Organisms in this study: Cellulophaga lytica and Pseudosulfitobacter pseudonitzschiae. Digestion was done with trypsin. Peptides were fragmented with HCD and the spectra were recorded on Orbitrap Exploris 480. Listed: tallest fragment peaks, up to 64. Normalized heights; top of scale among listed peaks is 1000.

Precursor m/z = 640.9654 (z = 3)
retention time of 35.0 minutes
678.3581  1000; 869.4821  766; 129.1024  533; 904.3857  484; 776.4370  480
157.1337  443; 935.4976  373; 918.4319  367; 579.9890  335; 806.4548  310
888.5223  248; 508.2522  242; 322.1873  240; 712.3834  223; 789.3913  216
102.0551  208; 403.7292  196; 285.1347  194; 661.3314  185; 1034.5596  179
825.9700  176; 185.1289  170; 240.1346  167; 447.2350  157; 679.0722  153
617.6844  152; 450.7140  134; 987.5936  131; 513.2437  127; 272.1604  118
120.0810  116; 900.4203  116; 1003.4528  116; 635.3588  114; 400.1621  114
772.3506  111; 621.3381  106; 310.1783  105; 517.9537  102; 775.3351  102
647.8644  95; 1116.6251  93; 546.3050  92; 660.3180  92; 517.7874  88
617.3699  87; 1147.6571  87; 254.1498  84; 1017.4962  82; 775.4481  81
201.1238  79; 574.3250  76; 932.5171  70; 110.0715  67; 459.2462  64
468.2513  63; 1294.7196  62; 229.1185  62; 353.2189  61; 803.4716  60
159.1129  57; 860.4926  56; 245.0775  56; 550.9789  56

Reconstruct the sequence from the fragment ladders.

Precursor m/z = 640.9654, charge = 3+, neutral mass = 1919.874 Da.

y series, read from the C-terminus, beginning at water plus a proton (19.018):
y2 310.1783: +291.1605 = a mass that would fit K + Y
y3 447.2350: +137.0567 = H
y4 546.3050: +99.0700 = V
y5 661.3314: +115.0264 = D
y6 789.3913: +128.0599 = Q
y7 918.4319: +129.0406 = E
y8 1017.4962: +99.0643 = V
MH+ minus the last y ion: 903.39 = an open gap

b series, reading in from the N-terminus, initial value a proton (1.007):
b2 285.1347: +284.1274 = a mass that would fit F + H
b3 400.1621: +115.0274 = D
b4 513.2437: +113.0816 = L/I
b5 660.3180: +147.0743 = F
b6 775.3351: +115.0171 = D
b7 904.3857: +129.0506 = E
b8 1003.4528: +99.0671 = V

Reading, N- to C-terminus: (284.1274 Da)DLFDEVEQDVH(291.1605 Da) (unresolved stretches are given as masses). Any L could be I.

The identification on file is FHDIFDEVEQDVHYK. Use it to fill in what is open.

FH weighs 284.127, for the gap of 284.1274.
YK weighs 291.158, for the gap of 291.1605.
Total: 1919.869 Da calculated, 1919.874 Da from the precursor.

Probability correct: 0.99
Interpreted peaks:
- y2, 310.18
- y3, 447.24
- y4, 546.31
- y5, 661.33
- y6, 789.39
- y7, 918.43
- y8, 1017.50
- b2, 285.13
- b3, 400.16
- b4, 513.24
- b5, 660.32
- b6, 775.34
- b7, 904.39
- b8, 1003.45
- y1-H2O, 129.10
- y7-H2O, 900.42
- y7-H2O++, 450.71
- imm. E, 102.06
- imm. H, 110.07
- imm. F, 120.08
Looks chimeric with: ALSVKEFLVEKGIGEFR, 3+, precursor 641.37. Ions: b2 185.13, b3 272.16, y2 322.19, y4 508.25, y5 621.34, y6 678.36, y7 806.45, b8 888.52, y8 935.50, b9 987.59, y9 1034.56, b10 1116.63, y11 1294.72